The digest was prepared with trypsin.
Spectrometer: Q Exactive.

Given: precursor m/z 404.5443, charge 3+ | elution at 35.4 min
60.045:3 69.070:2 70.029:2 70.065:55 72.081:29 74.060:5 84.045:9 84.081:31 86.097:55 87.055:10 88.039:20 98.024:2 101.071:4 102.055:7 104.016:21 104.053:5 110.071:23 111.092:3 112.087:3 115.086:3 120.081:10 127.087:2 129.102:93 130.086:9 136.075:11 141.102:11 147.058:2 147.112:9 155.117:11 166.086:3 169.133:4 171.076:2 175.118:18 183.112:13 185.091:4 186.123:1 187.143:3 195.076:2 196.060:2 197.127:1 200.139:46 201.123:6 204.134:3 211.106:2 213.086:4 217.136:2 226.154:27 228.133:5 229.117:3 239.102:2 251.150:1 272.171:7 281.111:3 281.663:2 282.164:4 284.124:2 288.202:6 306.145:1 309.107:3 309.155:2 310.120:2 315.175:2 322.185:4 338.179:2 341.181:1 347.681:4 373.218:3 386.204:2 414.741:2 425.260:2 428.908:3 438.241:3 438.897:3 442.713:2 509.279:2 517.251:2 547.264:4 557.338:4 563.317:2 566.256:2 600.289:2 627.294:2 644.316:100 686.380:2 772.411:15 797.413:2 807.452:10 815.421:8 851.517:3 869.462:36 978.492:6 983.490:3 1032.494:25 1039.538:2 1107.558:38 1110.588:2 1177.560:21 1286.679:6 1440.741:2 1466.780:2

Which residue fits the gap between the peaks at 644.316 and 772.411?
The peaks are 128.095 apart, matching lysine (K) with residue mass 128.095.

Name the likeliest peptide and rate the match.
NIDPKPC[+71.0371]TPR
Certainty: firm, 99%

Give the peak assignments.
70.065 imm(P)
74.060 imm(T)
84.081 imm(K-NH3)
86.097 imm(L/I)
87.055 a1
88.039 imm(D)
112.087 imm(R-NH3)
175.118 y1
200.139 a2
211.106 b2-NH3
228.133 b2
272.171 y2
341.181 internal-DPK
373.218 y3
547.264 y4
627.294 y5-NH3
644.316 y5
772.411 y6
869.462 y7

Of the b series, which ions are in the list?
b2.

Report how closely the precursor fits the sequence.
The theoretical m/z is 404.5449, which gives an error of -1.5 ppm.

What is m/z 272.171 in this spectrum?
mz=272.171; ion=y2; description=the last 2 residues (PR), charge 1+

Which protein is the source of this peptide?
DAZ-associated protein 1 (DAZAP1, Q96EP5), residues 79 to 88.